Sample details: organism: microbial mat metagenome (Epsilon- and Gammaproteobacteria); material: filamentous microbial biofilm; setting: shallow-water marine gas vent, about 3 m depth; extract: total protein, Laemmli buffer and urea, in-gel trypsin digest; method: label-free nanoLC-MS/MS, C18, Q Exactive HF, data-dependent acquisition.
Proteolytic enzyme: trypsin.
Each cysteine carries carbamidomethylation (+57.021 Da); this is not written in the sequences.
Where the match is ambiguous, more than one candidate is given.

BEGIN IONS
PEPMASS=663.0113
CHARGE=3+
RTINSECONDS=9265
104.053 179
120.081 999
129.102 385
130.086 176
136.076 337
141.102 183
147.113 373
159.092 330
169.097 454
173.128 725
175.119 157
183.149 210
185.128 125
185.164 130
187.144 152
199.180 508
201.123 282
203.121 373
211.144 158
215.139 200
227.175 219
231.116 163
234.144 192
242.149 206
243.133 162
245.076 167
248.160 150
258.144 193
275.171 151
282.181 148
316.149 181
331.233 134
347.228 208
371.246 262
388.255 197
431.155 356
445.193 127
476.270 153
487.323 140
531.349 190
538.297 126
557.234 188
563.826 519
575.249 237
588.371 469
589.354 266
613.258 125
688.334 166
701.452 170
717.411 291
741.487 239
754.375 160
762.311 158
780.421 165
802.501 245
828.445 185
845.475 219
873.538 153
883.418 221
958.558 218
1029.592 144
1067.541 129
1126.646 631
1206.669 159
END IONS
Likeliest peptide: no confident match
Neutral mass: 1986.012 Da